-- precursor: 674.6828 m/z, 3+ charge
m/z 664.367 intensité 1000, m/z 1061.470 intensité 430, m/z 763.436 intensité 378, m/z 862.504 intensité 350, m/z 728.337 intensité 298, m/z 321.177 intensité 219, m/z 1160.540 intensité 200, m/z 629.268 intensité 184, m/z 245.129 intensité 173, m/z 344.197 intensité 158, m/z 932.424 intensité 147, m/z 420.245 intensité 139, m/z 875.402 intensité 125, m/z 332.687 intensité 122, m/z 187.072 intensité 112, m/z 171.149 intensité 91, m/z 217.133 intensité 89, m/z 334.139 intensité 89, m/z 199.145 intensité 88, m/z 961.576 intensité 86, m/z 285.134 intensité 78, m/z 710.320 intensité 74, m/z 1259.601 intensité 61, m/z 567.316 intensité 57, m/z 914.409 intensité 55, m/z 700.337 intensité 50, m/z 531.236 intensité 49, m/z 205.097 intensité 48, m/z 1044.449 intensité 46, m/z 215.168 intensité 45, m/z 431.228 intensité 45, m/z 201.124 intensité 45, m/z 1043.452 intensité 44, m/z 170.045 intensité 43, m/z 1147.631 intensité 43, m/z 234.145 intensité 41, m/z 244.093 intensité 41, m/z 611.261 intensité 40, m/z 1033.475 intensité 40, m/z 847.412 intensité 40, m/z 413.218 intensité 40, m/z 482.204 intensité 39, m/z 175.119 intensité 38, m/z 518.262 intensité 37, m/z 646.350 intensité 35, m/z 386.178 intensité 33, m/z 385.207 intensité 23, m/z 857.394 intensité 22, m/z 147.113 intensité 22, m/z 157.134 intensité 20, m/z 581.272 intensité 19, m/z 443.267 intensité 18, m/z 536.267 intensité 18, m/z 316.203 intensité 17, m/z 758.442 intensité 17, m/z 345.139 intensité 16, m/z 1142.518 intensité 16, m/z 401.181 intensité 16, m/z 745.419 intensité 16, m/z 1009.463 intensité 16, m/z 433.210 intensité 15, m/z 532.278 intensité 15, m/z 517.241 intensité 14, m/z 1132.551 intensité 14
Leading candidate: FHTNEVFGEVVVPFVSSK
Reliability: confident, 99%
Modifications: none | Monoisotopic mass: 2021.0258 Da | Share of listed intensity explained: 93% | Bond coverage: 15 of 17 | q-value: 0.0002 | Observed mass: 2021.027 Da
Peak labels:
  147.11 y1
  234.15 y2
  321.18 y3
  420.25 y4
  567.32 y5
  664.37 y6
  332.69 y6^2
  763.44 y7
  862.50 y8
  961.58 y9
  1147.63 y11
  285.13 b2
  386.18 b3
  629.27 b5
  728.34 b6
  875.40 b7
  932.42 b8
  1061.47 b9
  531.24 b9^2
  1160.54 b10
  1259.60 b11
  646.35 y6-H2O
  745.42 y7-H2O
  611.26 b5-H2O
  710.32 b6-H2O
  857.39 b7-H2O
  914.41 b8-H2O
  1043.45 b9-H2O
  1044.45 b9-NH3
  1142.52 b10-H2O
  700.34 a6
  847.41 a7
  1033.48 a9
  171.15 internal-VV-CO
  187.07 internal-GE
  199.15 internal-VV
  205.10 internal-FG
  217.13 internal-PF-CO
  244.09 internal-NE
  245.13 internal-PF
  334.14 internal-FGE
  344.20 internal-VPF
  345.14 internal-TNE
  385.21 internal-GEVV
  431.23 internal-PFVS
  433.21 internal-EVFG
  443.27 internal-VVPF
  518.26 internal-PFVSS

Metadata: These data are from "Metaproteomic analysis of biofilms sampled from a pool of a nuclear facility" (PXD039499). Proteins were proteolysed with trypsin. Instrument: Q Exactive HF.